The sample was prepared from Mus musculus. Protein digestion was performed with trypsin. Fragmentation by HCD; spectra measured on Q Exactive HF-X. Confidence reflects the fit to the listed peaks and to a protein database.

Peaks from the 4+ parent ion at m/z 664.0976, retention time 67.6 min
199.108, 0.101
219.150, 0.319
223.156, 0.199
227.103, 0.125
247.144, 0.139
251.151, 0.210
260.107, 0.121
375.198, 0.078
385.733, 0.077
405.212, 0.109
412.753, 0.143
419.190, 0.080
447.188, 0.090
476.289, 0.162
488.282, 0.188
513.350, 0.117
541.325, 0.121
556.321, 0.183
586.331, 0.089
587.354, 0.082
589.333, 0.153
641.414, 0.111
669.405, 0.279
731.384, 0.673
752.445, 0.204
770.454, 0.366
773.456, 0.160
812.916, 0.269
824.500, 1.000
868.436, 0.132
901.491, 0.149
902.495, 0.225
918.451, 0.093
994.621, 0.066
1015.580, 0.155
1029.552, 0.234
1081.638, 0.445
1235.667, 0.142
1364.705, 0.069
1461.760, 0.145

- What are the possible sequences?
  TRQLGLTMQYPEGYLEALANKEK (almost certain, 99%)

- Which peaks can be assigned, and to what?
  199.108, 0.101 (internal PE-CO)
219.150, 0.319 (?)
223.156, 0.199 (?)
227.103, 0.125 (internal PE)
247.144, 0.139 (?)
251.151, 0.210 (?)
260.107, 0.121 (internal MQ)
375.198, 0.078 (?)
385.733, 0.077 (b(7)²⁺)
405.212, 0.109 (?)
412.753, 0.143 (?)
419.190, 0.080 (?)
447.188, 0.090 (internal YPEG)
476.289, 0.162 (?)
488.282, 0.188 (?)
513.350, 0.117 (?)
541.325, 0.121 (?)
556.321, 0.183 (b(5))
586.331, 0.089 (?)
587.354, 0.082 (?)
589.333, 0.153 (y(5))
641.414, 0.111 (a(6))
669.405, 0.279 (b(6))
731.384, 0.673 (y(13)²⁺)
752.445, 0.204 (b(7)-H2O)
770.454, 0.366 (b(7))
773.456, 0.160 (y(7))
812.916, 0.269 (y(14)²⁺)
824.500, 1.000 (?)
868.436, 0.132 (y(15)-NH3²⁺)
901.491, 0.149 (b(8))
902.495, 0.225 (y(8))
918.451, 0.093 (?)
994.621, 0.066 (?)
1015.580, 0.155 (y(9))
1029.552, 0.234 (b(9))
1081.638, 0.445 (?)
1235.667, 0.142 (y(11))
1364.705, 0.069 (y(12))
1461.760, 0.145 (y(13))